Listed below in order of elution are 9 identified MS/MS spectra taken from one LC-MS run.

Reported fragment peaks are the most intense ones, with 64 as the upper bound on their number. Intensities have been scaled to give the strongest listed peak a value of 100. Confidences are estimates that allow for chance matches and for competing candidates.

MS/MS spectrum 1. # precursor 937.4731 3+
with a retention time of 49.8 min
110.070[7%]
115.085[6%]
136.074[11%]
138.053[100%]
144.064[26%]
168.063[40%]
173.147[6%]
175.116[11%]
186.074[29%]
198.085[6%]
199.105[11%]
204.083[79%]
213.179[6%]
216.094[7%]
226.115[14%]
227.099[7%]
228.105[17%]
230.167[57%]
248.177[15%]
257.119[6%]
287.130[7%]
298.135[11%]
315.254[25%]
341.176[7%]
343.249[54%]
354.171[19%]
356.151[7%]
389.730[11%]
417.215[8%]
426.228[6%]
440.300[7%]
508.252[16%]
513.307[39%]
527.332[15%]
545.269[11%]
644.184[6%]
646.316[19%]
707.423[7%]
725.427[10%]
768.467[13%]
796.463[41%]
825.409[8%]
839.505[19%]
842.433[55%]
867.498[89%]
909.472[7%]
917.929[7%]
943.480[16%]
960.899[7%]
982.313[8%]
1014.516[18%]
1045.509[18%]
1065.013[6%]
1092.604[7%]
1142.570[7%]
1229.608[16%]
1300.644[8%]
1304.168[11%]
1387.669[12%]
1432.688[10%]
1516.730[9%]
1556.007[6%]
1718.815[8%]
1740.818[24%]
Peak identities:
y1 +R	175.116
y4 +GQG	417.215
y5 +Q	545.269
y6 +T	646.316
y8 +PV	842.433
y9 +T	943.480
y10 +A	1014.516
y11 +Q	1142.570
y12 +S	1229.608
y13 +A	1300.644
y14 +S	1387.669
b1 +[TMT6plex]-L	343.249
b2 +P	440.300
b3 +S	527.332
b5 +PT	725.427
b6 +A	796.463
b7 +A	867.498
b9 +PQ	1092.604
y8-NH3	825.409
b5-H2O	707.423
a1	315.254
a6	768.467
a7	839.505
HexNAc fragment oxonium	138.053
HexNAc fragment oxonium	144.064
HexNAc-2H2O oxonium	168.063
HexNAc-H2O oxonium	186.074
HexNAc oxonium	204.083
Y0^2+	1304.168
internal-QS-H2O	198.085
internal-PT	199.105
internal-QS	216.094
internal-PQ	226.115
internal-QQ	257.119
internal-QSA	287.130
internal-PTAA	341.176
internal-PQQ	354.171
internal-PVTQ	426.228
tag ion	230.167
Possible identities: {"[TMT6plex]-LPSPTAAPQQSASQATPVTQGQGR with O-linked sugar of composition HexNAc1 (+203.079 Da) (unlocalised)": "high, 90%"}
Observed mass: 2809.397 Da

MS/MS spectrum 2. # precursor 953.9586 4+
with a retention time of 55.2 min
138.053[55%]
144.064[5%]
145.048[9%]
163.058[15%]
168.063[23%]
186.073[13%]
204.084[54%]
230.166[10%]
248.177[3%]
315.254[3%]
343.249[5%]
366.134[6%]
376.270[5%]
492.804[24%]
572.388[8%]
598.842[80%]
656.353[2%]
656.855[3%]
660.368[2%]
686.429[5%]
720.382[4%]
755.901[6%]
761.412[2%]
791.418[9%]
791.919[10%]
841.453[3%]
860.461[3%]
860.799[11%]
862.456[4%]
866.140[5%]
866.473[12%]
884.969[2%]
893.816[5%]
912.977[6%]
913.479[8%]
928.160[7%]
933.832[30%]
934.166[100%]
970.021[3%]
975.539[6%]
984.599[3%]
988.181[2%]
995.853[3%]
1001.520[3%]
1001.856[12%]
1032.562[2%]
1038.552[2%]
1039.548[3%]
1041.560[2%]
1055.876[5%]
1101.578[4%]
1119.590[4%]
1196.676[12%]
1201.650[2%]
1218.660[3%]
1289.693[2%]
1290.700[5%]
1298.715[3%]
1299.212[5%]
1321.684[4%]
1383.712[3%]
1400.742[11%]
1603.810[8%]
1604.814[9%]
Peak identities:
y1 +K[TMT6plex]	376.270
y3 +PV	572.388
y4 +N	686.429
y7 +AAR	984.599
y7^2+	492.804
y9 +PD	1196.676
y9^2+	598.842
y10^2+ +D	656.353
y11^2+ +Q	720.382
y12^2+ +A	755.901
y13^2+ +A	791.418
y16^2+ +GSV	912.977
b1 +[TMT6plex]-I	343.249
b12	1400.742
b12-NH3	1383.712
a1	315.254
HexNAc fragment oxonium	138.053
HexNAc fragment oxonium	144.064
HexNAc-2H2O oxonium	168.063
HexNAc-H2O oxonium	186.073
HexNAc oxonium	204.084
HexHexNAc oxonium	366.134
Y0^3+	866.140
Y1^3+	933.832
Y2^3+	1001.520
Y0^2+	1298.715
tag ion	230.166
y10^2+ M+1	656.855
y13^2+ M+1	791.919
Y0^3+ M+1	866.473
y16^2+ M+1	913.479
Y0^2+ M+1	1299.212
Possible identities: {"[TMT6plex]-INTTIGSVAAQDPDAARNPVK[TMT6plex] carrying about 1216 Da of N-glycan of unsettled composition": "high, 90%"}
Observed mass: 3811.805 Da

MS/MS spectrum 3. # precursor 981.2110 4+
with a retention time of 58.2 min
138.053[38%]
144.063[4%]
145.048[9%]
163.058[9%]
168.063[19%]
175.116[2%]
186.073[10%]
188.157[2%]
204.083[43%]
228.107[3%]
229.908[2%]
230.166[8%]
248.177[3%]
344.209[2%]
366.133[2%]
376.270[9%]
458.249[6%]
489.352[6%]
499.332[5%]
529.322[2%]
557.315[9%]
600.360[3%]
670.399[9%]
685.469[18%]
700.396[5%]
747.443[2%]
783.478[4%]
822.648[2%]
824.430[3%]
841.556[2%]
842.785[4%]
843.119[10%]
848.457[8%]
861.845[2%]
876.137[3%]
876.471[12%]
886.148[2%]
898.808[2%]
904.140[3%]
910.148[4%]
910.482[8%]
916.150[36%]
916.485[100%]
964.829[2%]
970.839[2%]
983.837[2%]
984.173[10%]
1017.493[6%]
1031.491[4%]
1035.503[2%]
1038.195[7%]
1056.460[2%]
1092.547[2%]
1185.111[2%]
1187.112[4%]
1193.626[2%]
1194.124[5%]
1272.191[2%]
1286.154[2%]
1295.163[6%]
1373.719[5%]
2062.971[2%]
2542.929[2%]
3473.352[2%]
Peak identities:
y1 +K[TMT6plex]	376.270
y2 +I	489.352
y4 +PV	685.469
y6 +GV	841.556
y7^2+ +R	499.332
y9^2+ +SD	600.360
y11^2+ +AE	700.396
b2 +[TMT6plex]-GG	344.209
b3 +N	458.249
b4 +V	557.315
b5 +L	670.399
b6 +L	783.478
a4	529.322
HexNAc fragment oxonium	138.053
HexNAc fragment oxonium	144.063
HexNAc-2H2O oxonium	168.063
HexNAc-H2O oxonium	186.073
HexNAc oxonium	204.083
HexHexNAc oxonium	366.133
Y0^3+	848.457
Y1^3+	916.150
Y0^2+	1272.191
Y1^2+	1373.719
tag ion	230.166
Y1^3+ M+1	916.485
Possible identities: {"[TMT6plex]-GGNVLLNC[Carbamidomethyl]SAESDRGVPVIK[TMT6plex], glycosylated (about 1378 Da of glycan, composition uncertain)": "high, 90%"}
Observed mass: 3920.815 Da

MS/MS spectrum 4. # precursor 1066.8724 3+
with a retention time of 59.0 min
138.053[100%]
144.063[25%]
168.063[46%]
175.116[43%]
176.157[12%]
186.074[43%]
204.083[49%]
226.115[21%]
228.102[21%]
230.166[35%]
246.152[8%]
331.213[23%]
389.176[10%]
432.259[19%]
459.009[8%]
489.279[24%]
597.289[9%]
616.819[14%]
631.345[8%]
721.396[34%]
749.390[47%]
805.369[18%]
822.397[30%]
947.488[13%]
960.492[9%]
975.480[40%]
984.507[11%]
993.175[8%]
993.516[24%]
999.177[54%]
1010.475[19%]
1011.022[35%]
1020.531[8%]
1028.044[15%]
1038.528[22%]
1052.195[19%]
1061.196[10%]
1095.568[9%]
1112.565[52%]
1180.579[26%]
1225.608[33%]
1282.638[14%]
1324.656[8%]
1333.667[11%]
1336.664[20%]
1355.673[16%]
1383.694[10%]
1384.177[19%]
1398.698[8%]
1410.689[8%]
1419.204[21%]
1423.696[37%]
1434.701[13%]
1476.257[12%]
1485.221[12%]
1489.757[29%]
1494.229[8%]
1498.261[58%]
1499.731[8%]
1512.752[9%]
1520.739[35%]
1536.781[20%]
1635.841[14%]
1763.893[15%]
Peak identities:
y1 +R	175.116
y2 +A	246.152
y5 +YST	597.289
y7 +PQ	822.397
y9 +ST	1010.475
y11 +GI	1180.579
y13 +GV	1336.664
y14 +S	1423.696
y15 +I	1536.781
y16 +V	1635.841
y24^2+	1282.638
b1 +[TMT6plex]-T	331.213
b2 +T	432.259
b3 +G	489.279
b5 +PY	749.390
b7 +PE	975.480
b9^2+ +TR	616.819
y7-NH3	805.369
y25-NH3^2+	1324.656
b18-H2O^2+	1028.044
a5	721.396
a7	947.488
HexNAc fragment oxonium	138.053
HexNAc fragment oxonium	144.063
HexNAc-2H2O oxonium	168.063
HexNAc-H2O oxonium	186.074
HexNAc oxonium	204.083
Y0^3+	999.177
Y0^2+	1498.261
internal-PQ	226.115
internal-PQY	389.176
tag ion	230.166
Possible identities: {"[TMT6plex]-TTGPYPETRQVISGVGISTPQYSTAR with O-linked sugar of composition HexNAc1 (+203.079 Da) (unlocalised)": "high, 90%"}
Observed mass: 3197.595 Da

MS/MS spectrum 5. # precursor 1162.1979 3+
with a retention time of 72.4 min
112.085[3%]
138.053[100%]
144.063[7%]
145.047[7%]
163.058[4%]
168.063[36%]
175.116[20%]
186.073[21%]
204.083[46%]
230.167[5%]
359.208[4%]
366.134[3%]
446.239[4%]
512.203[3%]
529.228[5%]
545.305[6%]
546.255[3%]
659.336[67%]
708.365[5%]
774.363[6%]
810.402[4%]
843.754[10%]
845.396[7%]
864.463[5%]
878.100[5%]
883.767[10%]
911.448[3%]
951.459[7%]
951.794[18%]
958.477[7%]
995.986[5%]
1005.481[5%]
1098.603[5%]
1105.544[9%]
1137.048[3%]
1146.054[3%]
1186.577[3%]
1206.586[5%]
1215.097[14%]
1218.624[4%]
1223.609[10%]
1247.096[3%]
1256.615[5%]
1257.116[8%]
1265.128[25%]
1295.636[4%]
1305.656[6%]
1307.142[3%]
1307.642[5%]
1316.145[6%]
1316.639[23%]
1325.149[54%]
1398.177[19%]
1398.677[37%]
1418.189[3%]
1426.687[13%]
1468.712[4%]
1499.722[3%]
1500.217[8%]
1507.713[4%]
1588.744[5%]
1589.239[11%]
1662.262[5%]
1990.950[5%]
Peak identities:
y1 +R	175.116
y4 +NQE	546.255
y5 +I	659.336
y6 +D	774.363
y7 +A	845.396
y8 +L	958.477
y9 +F	1105.544
y10 +I	1218.624
y11 +S	1305.656
b1 +[TMT6plex]-E	359.208
b2 +S	446.239
b3 +V	545.305
b4 +Y	708.365
b5 +R	864.463
y4-NH3	529.228
HexNAc fragment oxonium	138.053
HexNAc fragment oxonium	144.063
HexNAc-2H2O oxonium	168.063
HexNAc-H2O oxonium	186.073
HexNAc oxonium	204.083
HexHexNAc oxonium	366.134
Y1^3+	883.767
Y2^3+	951.459
Y3^3+	1005.481
Y0^2+	1223.609
Y1^2+	1325.149
Y1+Fuc^2+	1398.177
Y2^2+	1426.687
Y2+Fuc^2+	1499.722
Y3^2+	1507.713
Y4^2+	1588.744
immonium R-NH3	112.085
tag ion	230.167
Y2^3+ M+1	951.794
Y1+Fuc^2+ M+1	1398.677
Y2+Fuc^2+ M+1	1500.217
Y4^2+ M+1	1589.239
Possible identities: {"[TMT6plex]-ESVYRNYSIFLADINQER, glycosylated (about 1038 Da of glycan, composition uncertain)": "high, 90%"}
Observed mass: 3483.572 Da

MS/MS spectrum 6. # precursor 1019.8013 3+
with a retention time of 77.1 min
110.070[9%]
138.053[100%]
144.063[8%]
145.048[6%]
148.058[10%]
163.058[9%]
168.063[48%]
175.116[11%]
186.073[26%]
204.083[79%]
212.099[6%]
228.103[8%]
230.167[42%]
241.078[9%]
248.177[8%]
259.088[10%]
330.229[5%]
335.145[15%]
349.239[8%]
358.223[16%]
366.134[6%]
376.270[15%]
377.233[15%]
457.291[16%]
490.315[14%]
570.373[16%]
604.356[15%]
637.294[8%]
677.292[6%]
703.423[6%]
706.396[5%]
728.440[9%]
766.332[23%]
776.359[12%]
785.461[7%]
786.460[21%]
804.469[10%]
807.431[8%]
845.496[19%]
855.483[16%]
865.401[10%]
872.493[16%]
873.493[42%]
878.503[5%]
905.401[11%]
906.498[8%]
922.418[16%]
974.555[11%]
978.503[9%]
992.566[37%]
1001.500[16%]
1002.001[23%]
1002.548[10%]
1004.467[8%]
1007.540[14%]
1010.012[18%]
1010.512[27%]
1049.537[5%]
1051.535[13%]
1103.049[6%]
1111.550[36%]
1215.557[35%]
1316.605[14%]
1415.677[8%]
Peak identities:
y1 +R	175.116
y2 +C[Carbamidomethyl]	335.145
y5 +NVE	677.292
y6 +V	776.359
y7 +E	905.401
y8 +V	1004.467
y10 +PN	1215.557
y11 +T	1316.605
y12 +V	1415.677
b1 +[TMT6plex]-F	377.233
b2 +L	490.315
b3 +N	604.356
b4 +V	703.423
b5 +T	804.469
b5-H2O	786.460
a1	349.239
HexNAc fragment oxonium	138.053
HexNAc fragment oxonium	144.063
HexNAc-2H2O oxonium	168.063
HexNAc-H2O oxonium	186.073
HexNAc oxonium	204.083
HexHexNAc oxonium	366.134
Y0^2+	1010.012
Y1^2+	1111.550
internal-PN	212.099
tag ion	230.167
Y0^2+ M+1	1010.512
Possible identities: {"[TMT6plex]-FLNVTPNVEVNVEC[Carbamidomethyl]R plus an N-glycan near 1038 Da; its composition is open": "high, 90%"}
Observed mass: 3056.382 Da

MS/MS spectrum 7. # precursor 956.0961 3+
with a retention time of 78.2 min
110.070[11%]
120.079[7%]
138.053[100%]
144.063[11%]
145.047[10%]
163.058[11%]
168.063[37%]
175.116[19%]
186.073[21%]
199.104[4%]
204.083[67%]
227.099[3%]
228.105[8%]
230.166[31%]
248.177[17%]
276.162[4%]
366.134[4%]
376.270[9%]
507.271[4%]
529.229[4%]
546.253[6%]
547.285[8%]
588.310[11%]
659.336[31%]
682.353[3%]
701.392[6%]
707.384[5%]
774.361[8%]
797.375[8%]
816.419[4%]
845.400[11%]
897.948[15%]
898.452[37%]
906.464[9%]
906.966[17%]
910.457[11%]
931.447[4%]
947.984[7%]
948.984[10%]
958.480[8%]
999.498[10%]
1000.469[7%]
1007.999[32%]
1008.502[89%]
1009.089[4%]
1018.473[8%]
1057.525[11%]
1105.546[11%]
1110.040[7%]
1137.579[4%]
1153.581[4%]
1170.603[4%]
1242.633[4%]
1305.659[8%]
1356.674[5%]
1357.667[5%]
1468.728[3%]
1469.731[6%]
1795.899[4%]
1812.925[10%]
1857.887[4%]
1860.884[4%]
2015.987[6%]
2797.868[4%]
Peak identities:
y1 +R	175.116
y4 +NQE	546.253
y5 +I	659.336
y6 +D	774.361
y7 +A	845.400
y8 +L	958.480
y9 +F	1105.546
y11 +SI	1305.659
y12 +Y	1468.728
b2 +[TMT6plex]-NY	507.271
b4 +SI	707.384
y4-NH3	529.229
HexNAc fragment oxonium	138.053
HexNAc fragment oxonium	144.063
HexNAc-2H2O oxonium	168.063
HexNAc-H2O oxonium	186.073
HexNAc oxonium	204.083
HexHexNAc oxonium	366.134
Y0^2+	906.464
Y1^2+	1007.999
immonium F	120.079
tag ion	230.166
Y0^2+ M+1	906.966
Possible identities: {"[TMT6plex]-NYSIFLADINQER carrying about 1054 Da of N-glycan of unsettled composition": "high, 90%"}
Observed mass: 2865.266 Da

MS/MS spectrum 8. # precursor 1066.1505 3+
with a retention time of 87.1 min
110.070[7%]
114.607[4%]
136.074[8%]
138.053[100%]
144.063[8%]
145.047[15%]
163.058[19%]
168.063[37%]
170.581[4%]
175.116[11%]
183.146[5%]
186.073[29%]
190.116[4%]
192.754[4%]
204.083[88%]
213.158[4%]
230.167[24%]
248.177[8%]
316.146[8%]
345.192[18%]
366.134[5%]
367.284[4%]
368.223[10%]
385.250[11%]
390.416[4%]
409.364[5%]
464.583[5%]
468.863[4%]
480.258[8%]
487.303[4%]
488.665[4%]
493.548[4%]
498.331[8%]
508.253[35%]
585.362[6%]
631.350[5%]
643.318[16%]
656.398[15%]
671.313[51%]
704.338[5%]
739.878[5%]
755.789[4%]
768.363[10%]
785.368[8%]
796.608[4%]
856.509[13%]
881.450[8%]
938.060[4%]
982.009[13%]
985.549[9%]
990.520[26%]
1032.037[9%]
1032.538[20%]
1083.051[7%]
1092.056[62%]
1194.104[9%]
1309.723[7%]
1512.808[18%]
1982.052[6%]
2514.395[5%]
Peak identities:
y1 +R	175.116
y3 +PL	385.250
y4 +L	498.331
y5 +S	585.362
y6 +A	656.398
y8 +SL	856.509
y9 +E	985.549
y12 +PIN	1309.723
b1 +[TMT6plex]-D	345.192
b2 +Y	508.253
b3 +Y	671.313
b4 +P	768.363
b5 +I	881.450
y3-NH3	368.223
a2	480.258
a3	643.318
HexNAc fragment oxonium	138.053
HexNAc fragment oxonium	144.063
HexNAc-2H2O oxonium	168.063
HexNAc-H2O oxonium	186.073
HexNAc oxonium	204.083
HexHexNAc oxonium	366.134
Y0^2+	990.520
Y1^2+	1092.056
immonium Y	136.074
tag ion	230.167
Possible identities: {"[TMT6plex]-DYYPINESLASLPLR plus an N-glycan near 1216 Da; its composition is open": "high, 90%"}
Observed mass: 3195.430 Da

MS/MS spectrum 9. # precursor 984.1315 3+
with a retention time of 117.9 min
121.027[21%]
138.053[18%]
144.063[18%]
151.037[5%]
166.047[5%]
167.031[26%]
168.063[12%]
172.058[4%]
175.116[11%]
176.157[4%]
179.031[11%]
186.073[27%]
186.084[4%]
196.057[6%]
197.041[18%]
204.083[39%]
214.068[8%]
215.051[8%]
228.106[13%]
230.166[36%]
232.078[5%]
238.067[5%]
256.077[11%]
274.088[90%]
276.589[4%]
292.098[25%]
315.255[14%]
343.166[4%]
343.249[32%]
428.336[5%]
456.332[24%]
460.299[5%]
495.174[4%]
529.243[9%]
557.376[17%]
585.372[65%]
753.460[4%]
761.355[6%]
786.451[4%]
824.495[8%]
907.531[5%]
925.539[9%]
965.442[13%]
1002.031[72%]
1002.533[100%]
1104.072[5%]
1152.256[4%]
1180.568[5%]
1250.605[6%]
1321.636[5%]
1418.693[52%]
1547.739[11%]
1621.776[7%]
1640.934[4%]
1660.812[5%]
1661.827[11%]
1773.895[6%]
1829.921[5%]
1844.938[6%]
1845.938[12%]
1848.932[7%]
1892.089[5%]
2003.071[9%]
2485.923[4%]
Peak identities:
y1 +R	175.116
y6	761.355
y8 +GF	965.442
y11 +ATL	1250.605
y13 +PA	1418.693
y14 +E	1547.739
y15 +L	1660.812
b1 +[TMT6plex]-L	343.249
b2 +L	456.332
b3 +E	585.372
b5 +PA	753.460
b6 +A	824.495
b7 +T	925.539
y3-NH3	343.166
y4-NH3	529.243
b7-H2O	907.531
a1	315.255
a2	428.336
a3	557.376
HexNAc fragment oxonium	138.053
HexNAc fragment oxonium	144.063
HexNAc-2H2O oxonium	168.063
HexNAc-H2O oxonium	186.073
HexNAc oxonium	204.083
NeuAc-H2O oxonium	274.088
NeuAc oxonium	292.098
Y0^2+	1002.031
Y0	2003.071
internal-GQ	186.084
tag ion	230.166
Y0^2+ M+1	1002.533
y15 M+1	1661.827
Possible identities: {"[TMT6plex]-LLEPAATLGFSQWGQR plus O-linked sugar of composition HexNAc1Hex1NeuAc2 (+947.323 Da), site not determined": "high, 90%"}
Observed mass: 2949.373 Da

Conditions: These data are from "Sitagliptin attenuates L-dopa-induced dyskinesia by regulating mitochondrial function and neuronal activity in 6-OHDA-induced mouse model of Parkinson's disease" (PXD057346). Species sampled: Mus musculus. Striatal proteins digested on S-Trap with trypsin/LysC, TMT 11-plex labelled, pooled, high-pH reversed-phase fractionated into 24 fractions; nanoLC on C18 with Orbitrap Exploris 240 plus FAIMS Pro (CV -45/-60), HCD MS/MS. Recorded for this sample: run type: fraction series; material: striatum; mixed conditions: vehicle + L-dopa and sitagliptin + L-dopa; fraction: fraction 01. The digesting enzyme was trypsin. Instrument used: Orbitrap Exploris 240. Fragmentation used: HCD.